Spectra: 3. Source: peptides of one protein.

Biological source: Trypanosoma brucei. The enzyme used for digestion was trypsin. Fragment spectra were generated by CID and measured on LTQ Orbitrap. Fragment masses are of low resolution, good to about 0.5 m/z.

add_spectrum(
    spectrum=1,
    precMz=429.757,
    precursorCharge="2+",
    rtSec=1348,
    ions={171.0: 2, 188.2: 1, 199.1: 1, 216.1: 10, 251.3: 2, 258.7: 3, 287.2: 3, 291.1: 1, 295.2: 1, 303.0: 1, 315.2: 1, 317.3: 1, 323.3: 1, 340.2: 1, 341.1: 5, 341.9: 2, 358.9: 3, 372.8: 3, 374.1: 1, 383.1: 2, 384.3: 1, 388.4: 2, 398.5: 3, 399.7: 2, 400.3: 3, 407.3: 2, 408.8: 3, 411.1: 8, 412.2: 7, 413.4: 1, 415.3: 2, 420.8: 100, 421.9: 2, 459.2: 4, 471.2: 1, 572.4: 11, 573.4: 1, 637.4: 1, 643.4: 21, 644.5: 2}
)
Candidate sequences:
  NTALAAIGK (very high)
Fragment annotation: 420.8 -> precursor-H2O++ | 643.4 -> y7 | 572.4 -> y6 | 216.1 -> b2 | 459.2 -> y5 | 400.3 -> b4 | 372.8 -> y8++ | 644.5 -> y7 isotope | 573.4 -> y6 isotope

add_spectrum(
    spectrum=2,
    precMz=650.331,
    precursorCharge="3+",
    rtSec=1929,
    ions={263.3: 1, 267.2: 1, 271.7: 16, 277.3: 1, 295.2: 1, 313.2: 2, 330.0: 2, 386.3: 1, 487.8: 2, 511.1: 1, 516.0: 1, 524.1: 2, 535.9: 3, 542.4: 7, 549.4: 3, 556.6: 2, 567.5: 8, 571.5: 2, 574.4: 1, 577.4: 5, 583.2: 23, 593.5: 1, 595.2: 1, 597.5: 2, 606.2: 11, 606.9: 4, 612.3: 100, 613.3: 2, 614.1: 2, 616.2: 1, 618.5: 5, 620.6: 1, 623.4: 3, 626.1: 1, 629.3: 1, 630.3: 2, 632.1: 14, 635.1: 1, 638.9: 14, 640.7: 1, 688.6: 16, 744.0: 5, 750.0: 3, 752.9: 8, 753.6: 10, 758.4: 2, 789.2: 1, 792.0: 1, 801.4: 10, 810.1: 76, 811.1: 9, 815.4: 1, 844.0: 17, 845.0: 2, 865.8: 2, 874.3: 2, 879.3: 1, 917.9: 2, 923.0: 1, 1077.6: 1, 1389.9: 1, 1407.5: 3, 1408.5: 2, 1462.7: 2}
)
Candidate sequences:
  DSKNELESYILDNRPR (very high)
Fragment annotation: 612.3 -> y15+++ | 810.1 -> y13++ | 583.2 -> y14+++ | 688.6 -> y11++ | 271.7 -> y4++ or y2 | 632.1 -> y10++ | 606.2 -> y15-H2O+++ or y15-NH3+++ | 752.9 -> y12++ | 567.5 -> y9++ | 744.0 -> y12-H2O++ | 1407.5 -> b12 | 874.3 -> y14++ | 1408.5 -> b12 isotope

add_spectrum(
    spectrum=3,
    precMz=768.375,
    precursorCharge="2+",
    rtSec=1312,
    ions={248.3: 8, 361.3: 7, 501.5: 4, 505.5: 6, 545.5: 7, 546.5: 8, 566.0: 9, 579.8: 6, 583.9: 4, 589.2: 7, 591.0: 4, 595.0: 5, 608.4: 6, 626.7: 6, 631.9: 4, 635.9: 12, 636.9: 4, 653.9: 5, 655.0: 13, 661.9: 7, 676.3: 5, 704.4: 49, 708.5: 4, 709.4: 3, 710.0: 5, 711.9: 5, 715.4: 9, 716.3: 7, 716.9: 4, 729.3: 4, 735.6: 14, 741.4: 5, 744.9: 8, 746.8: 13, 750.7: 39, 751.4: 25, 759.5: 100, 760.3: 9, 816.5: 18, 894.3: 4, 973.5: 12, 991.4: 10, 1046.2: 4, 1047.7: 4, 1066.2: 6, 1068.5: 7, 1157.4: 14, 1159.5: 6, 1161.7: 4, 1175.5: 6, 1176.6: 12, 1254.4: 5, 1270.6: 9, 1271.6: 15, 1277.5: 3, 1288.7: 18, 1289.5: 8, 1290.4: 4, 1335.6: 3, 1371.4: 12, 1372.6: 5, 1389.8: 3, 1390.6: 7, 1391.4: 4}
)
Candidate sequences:
  ETEMNDRDALITK (very high)
Fragment annotation: 759.5 -> precursor-H2O++ | 816.5 -> y7 | 1288.7 -> b11 or y11-NH3 | 1271.6 -> b11-NH3 | 1157.4 -> b10-H2O | 635.9 -> b11-H2O++ | 973.5 -> b8-H2O | 1176.6 -> y10 | 991.4 -> b8 | 1270.6 -> b11-H2O | 248.3 -> y2 | 361.3 -> y3 | 545.5 -> y5 | 1159.5 -> y10-NH3 | 1175.5 -> b10

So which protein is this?
Heat shock protein, putative (Tb10.389.0880, Q388X2).

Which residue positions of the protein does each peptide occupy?
ETEMNDRDALITK (584-596), DSKNELESYILDNRPR (599-614), NTALAAIGK (696-704).

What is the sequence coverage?
They account for 38 of the protein's 811 residues (5%).